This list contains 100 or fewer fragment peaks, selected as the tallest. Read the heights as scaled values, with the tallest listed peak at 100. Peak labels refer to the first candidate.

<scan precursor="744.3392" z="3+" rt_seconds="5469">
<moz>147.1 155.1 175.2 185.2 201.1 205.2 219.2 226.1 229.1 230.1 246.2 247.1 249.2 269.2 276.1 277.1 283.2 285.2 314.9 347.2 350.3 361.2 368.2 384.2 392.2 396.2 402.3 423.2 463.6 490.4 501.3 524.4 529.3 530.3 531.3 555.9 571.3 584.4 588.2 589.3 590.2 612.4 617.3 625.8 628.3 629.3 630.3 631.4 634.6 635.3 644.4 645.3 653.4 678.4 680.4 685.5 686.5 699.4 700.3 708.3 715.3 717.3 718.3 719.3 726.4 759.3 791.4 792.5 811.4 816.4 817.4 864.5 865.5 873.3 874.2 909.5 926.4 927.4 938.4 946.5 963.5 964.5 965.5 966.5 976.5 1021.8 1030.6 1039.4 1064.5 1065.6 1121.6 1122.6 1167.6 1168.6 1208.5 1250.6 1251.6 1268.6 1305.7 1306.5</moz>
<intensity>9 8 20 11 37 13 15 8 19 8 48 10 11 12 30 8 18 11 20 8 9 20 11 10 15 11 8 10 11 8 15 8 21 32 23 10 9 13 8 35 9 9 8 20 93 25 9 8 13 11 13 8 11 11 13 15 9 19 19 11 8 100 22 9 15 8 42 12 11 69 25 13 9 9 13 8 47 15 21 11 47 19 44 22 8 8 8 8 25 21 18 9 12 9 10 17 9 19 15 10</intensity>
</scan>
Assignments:
b2 155.1
y1 175.2
y2-NH3 229.1
y2 246.2
b3 283.2
y3 361.2
a4 368.2
b4 396.2
b10²⁺ 555.9
y4-H2O 571.3
b11²⁺ 584.4
y4 589.3
y4 isotope 590.2
y11²⁺ 653.4
b6 680.4
b13-H2O²⁺ or y5-H2O 699.4
b13²⁺ 708.3
y5 717.3
y5 isotope 718.3
b7 811.4
y6 816.4
y6 isotope 817.4
b8-NH3 or y15-H2O²⁺ 909.5
b8 926.4
b8 isotope 927.4
y7 963.5
y7 isotope 964.5
y17²⁺ 1039.4
y8 1064.5
y8 isotope 1065.6
y9 1121.6
y9 isotope 1122.6
b11 1167.6
b11 isotope 1168.6
y10 1208.5
b12-H2O 1250.6
b12-H2O isotope 1251.6
b12 1268.6
y11 1305.7
y11 isotope 1306.5
Likeliest peptide: GPQLFHMDPSGTFVQC[Nethylmaleimide]DAR
Match confidence: 99%
Modifications: N-ethylmaleimide on C16 | Monoisotopic mass: 2229.9936 Da | Precursor error: +1.0 ppm | Backbone bonds with an ion: 16 of 18 | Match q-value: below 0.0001 | Observed mass: 2229.996 Da | Stretches of unproven order: G1-P2, F5-H6

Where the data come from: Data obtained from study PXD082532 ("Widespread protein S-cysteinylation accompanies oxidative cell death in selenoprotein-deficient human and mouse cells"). Species listed for the study: Homo sapiens and Mus musculus. Sample conditions: extract: in-gel tryptic digest. enzyme=trypsin. How were the spectra acquired? On Orbitrap Fusion Lumos, using HCD. The fragment scans are low resolution (about ±0.5 m/z).